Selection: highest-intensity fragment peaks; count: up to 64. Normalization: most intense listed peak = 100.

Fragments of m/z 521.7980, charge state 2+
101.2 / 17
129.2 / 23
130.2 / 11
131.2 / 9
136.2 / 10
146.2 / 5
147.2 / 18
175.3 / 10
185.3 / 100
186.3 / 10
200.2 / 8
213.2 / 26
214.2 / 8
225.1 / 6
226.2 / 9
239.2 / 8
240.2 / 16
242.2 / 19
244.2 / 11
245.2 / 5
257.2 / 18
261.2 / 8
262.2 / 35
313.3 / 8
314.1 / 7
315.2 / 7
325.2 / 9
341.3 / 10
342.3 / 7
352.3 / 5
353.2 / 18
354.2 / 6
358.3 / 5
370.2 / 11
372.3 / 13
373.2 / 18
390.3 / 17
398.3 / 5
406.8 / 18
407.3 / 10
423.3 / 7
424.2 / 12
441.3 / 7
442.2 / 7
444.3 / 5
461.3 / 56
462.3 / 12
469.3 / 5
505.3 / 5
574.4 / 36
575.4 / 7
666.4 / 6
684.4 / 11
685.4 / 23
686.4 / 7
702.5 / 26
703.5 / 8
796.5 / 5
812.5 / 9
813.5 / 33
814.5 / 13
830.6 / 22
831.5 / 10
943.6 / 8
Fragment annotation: 147.2 [y1] | 262.2 [y2] | 390.3 [y3] | 461.3 [y4] | 574.4 [y5] | 702.5 [y6] | 830.6 [y7] | 943.6 [y8] | 213.2 [b2] | 341.3 [b3] | 469.3 [b4] | 129.2 [y1-H2O] | 244.2 [y2-H2O] | 372.3 [y3-H2O] | 373.2 [y3-NH3] | 444.3 [y4-NH3] | 684.4 [y6-H2O] | 685.4 [y6-NH3] | 812.5 [y7-H2O] | 813.5 [y7-NH3] | 185.3 [a2] | 313.3 [a3] | 441.3 [a4] | 462.3 [y4 isotope] | 575.4 [y5 isotope] | 686.4 [y6-NH3 isotope] | 703.5 [y6 isotope] | 814.5 [y7-NH3 isotope] | 831.5 [y7 isotope]
Ranked matches:
1. VLQQIAQDK, probability 99%
Bonds covered: 8 of 8
Source protein: UBX domain-containing protein 4 (408433, A0A7M7TER6)
Protein positions: 278-286
Stretches of unproven order: none

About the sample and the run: This sample is of Apis mellifera origin. Sample details: material: hemocytes; extract: cell-surface tryptic shaving peptides. Protein cleavage by trypsin. Note that the data were acquired on Orbitrap Exploris 240 with HCD fragmentation. Fragment m/z values are accurate only to about 0.5.